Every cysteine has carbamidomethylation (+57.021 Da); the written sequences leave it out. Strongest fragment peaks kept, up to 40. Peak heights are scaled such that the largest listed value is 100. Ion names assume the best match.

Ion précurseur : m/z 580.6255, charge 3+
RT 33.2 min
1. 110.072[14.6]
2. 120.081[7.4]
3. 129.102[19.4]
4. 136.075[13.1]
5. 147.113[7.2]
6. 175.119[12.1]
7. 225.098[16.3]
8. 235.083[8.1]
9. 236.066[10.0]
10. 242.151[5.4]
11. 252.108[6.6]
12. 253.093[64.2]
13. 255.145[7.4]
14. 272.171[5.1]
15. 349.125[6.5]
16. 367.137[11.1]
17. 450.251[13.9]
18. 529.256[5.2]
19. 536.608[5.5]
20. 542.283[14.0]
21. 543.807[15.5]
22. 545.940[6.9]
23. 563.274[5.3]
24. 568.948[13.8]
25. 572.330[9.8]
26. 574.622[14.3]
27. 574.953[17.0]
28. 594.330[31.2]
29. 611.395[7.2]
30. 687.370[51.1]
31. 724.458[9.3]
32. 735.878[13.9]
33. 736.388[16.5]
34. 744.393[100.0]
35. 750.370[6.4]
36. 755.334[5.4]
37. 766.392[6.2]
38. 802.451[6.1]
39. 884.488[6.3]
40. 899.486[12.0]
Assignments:
mz,ion
175.119,y(1) +R
272.171,y(2) +P
543.807,y(9) 2+
594.330,y(10) 2+ +T
687.370,y(11) 2+ +W
744.393,y(12) 2+ +N
542.283,y(13) 3+ +H
253.093,b(2) +DH
367.137,b(3) +N
255.145,y(2)-NH3
735.878,y(12)-NH3 2+
235.083,b(2)-H2O
349.125,b(3)-H2O
225.098,a(2)
574.622,parent-H2O 3+
574.953,parent-NH3 3+
252.108,internal-HN
110.072,H immonium
136.075,Y immonium
Match: DHNWTGLPREYVPR - 0.90
Mods: none; Elemental formula: C78H114N24O22; Precursor mass error: +0.4 ppm; Observed mass: 1738.855 Da

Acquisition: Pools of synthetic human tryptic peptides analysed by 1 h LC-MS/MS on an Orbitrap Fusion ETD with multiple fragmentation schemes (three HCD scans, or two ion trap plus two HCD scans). Sample details: run type: standard. Fragment ions were generated by HCD. The peptides are synthetic standards.